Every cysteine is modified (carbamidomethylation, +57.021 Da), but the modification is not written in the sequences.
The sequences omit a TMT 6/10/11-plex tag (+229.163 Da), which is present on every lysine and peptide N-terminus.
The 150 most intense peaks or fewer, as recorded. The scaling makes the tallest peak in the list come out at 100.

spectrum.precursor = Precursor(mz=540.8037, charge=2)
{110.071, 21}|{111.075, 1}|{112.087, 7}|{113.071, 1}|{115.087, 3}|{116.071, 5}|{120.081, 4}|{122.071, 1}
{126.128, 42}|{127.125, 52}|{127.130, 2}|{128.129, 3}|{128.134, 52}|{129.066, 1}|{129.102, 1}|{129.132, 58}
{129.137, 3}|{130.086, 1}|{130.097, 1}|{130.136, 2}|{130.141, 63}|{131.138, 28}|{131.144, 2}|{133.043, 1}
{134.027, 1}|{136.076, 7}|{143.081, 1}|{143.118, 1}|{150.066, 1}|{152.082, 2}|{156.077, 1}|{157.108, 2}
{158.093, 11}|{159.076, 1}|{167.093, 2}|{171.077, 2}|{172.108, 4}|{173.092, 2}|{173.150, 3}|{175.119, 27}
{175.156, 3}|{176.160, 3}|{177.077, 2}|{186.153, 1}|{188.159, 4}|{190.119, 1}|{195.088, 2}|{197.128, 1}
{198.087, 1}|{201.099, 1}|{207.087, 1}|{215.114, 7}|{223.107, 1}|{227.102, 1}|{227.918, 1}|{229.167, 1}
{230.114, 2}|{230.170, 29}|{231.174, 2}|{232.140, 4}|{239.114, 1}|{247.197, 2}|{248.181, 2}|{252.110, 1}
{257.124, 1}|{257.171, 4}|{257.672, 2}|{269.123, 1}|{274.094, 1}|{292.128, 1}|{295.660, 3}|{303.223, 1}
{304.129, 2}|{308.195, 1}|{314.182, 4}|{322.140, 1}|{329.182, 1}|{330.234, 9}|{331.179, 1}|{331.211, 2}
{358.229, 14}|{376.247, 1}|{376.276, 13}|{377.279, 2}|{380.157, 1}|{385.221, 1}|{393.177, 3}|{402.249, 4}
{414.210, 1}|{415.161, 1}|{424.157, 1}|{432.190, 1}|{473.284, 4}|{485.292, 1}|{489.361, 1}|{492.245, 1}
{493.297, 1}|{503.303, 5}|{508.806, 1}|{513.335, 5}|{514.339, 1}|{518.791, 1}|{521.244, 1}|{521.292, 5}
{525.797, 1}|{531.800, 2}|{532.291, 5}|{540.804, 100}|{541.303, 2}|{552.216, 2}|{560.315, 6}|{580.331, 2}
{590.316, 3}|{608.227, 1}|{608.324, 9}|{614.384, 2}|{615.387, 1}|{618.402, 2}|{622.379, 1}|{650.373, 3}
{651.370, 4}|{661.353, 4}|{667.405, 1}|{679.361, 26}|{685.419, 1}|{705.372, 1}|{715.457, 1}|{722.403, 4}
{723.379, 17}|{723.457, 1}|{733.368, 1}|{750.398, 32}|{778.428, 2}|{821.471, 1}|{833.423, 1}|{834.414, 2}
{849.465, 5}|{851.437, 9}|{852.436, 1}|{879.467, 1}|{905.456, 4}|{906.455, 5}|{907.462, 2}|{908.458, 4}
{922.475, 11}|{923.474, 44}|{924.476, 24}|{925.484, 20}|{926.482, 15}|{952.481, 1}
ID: TATFQQR
How sure: tentative, 45%
Also possible: TAFSNVGR (doubtful, 20%)
More than one peptide fits the precursor and some of the fragments.
Measured neutral mass: 1079.593 Da
Ion assignments (best match): p^2 (540.804) | reporter (130.141) | reporter (129.132) | reporter (128.134) | reporter (127.125) | reporter (126.128) | y6 (750.398) | intact tag (230.170) | reporter (131.138) | y1 (175.119) | y5 (679.361) | y1-NH3 (158.093) | R-NH3 immonium (112.087) | b3 (503.303) | p-NH3^2 (532.291) | F immonium (120.081) | b2 (402.249) | y5-H2O (661.353) | b4 (650.373) | reporter (128.129) | reporter (129.137) | y1-H2O (157.108) | reporter (130.136) | p-H2O^2 (531.800) | b5 (778.428) | reporter (127.130) | p^2 iso1 (541.303) | intact tag iso1 (231.174) | reporter (131.144) | b3-H2O (485.292) | y6-NH3 (733.368) | y5-H2O^2 (331.179) | a1 (303.223) | a4 (622.379) | y3-NH3 (414.210)

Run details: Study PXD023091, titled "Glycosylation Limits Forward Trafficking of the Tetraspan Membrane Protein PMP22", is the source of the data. Origin (species): Homo sapiens. HEK293 cells transfected with myc-PMP22 variants; anti-myc co-IP from CHAPS lysates, chloroform/methanol precipitation, trypsin digestion, TMT 6-plex labelling; MudPIT LC-MS/MS on Q Exactive HF or Exploris 480, DDA HCD. Sample details: strain: HEK293; material: cell lysate; treatment: anti-myc co-immunoprecipitation (PMP22 bait); extract: anti-myc immunoprecipitate; method: TMT 6-plex, MudPIT LC-MS/MS. Cleavage enzyme: trypsin. Fragmented using HCD.